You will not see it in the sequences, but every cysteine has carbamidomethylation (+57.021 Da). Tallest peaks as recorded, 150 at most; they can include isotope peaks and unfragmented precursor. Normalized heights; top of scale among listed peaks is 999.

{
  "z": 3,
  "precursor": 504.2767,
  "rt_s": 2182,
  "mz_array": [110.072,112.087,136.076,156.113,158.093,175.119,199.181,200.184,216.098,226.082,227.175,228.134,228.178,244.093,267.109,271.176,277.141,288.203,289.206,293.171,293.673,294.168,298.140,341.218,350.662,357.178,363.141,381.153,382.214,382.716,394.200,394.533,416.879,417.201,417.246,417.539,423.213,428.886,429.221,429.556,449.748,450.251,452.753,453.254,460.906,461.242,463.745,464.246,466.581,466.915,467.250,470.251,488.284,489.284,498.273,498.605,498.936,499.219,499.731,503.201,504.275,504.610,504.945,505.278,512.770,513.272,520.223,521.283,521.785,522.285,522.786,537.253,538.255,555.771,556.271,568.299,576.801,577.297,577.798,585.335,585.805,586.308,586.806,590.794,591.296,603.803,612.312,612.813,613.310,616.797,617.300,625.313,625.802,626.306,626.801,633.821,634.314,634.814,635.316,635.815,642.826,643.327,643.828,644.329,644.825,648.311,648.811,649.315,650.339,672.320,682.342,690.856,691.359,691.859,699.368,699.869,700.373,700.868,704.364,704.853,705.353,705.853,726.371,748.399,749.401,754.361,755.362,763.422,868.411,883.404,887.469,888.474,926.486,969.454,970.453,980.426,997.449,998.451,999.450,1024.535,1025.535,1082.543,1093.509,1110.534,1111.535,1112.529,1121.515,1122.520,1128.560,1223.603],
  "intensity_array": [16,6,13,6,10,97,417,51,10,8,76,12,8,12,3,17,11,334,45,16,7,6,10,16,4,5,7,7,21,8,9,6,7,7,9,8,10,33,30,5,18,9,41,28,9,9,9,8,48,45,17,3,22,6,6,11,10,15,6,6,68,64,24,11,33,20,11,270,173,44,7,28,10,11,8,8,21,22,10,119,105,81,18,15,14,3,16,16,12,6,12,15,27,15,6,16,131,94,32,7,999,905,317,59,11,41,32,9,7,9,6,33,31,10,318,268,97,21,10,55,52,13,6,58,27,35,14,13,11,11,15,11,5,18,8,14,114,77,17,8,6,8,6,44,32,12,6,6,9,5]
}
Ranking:
- LINEHRYPAEIR | secure
Theoretical neutral mass: 1509.8052 Da; Precursor error: +2.0 ppm; Intensity explained: 86%; Backbone bonds with an ion: 11 of 11; Source protein: 5'-nucleotidase domain-containing protein 3 (NT5DC3, Q86UY8); Protein's organism: Homo sapiens; Precursor neutral mass: 1509.808 Da
Peak labels: Imm-H 110.072, Imm-R-NH3 112.087, Imm-Y 136.076, y1-NH3 158.093, y1 175.119, a2 199.181, a2 M+1 200.184, internal NE-CO 216.098, internal NE-H2O 226.082, b2 227.175, internal IN 228.134, b2 M+1 228.178, internal NE 244.093, internal EH 267.109, y2-NH3 271.176, y2 288.203, y2 M+1 289.206, y5^2 293.171, y5^2 M+1 293.673, internal HR 294.168, internal PAE 298.140, b3 341.218, internal INE 357.178, internal NEH-H2O 363.141, internal NEH 381.153, b6^2 382.214, b6^2 M+1 382.716, y3 417.246, internal EHR 423.213, y10^3 428.886, y10^3 M+1 429.221, y10^3 M+2 429.556, y7^2 452.753, y7^2 M+1 453.254, b7^2 463.745, b7^2 M+1 464.246, y11^3 466.581, y11^3 M+1 466.915, y11^3 M+2 467.250, y4 488.284, y4 M+1 489.284, p-H2O^3 498.273, p-NH3^3 498.605, p-NH3^3 M+1 498.936, p^3 504.275, p^3 M+1 504.610, p^3 M+2 504.945, p^3 M+3 505.278, y8-NH3^2 512.770, y8-NH3^2 M+1 513.272, y8^2 521.283, y8^2 M+1 521.785, y8^2 M+2 522.285, y8^2 M+3 522.786, internal NEHR 537.253, internal NEHR M+1 538.255, y9-H2O^2 576.801, y5 585.335, y9^2 585.805, y9^2 M+1 586.308, y9^2 M+2 586.806, b10-NH3^2 603.803, b10^2 612.312, b10^2 M+1 612.813, b10^2 M+2 613.310, y10-H2O^2 633.821, y10-NH3^2 634.314, y10-NH3^2 M+1 634.814, y10-NH3^2 M+2 635.316, y10-NH3^2 M+3 635.815, y10^2 642.826, y10^2 M+1 643.327, y10^2 M+2 643.828, y10^2 M+3 644.329, y11-NH3^2 690.856, y11-NH3^2 M+1 691.359, y11-NH3^2 M+2 691.859, y11^2 699.368, y11^2 M+1 699.869, y11^2 M+2 700.373, y11^2 M+3 700.868, y6 748.399, y6 M+1 749.401, b6 763.422, y7-NH3 887.469, y7-NH3 M+1 888.474, b7 926.486, y8-NH3 1024.535, y8-NH3 M+1 1025.535

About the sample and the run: Source species: Homo sapiens. Fragmentation was done with HCD.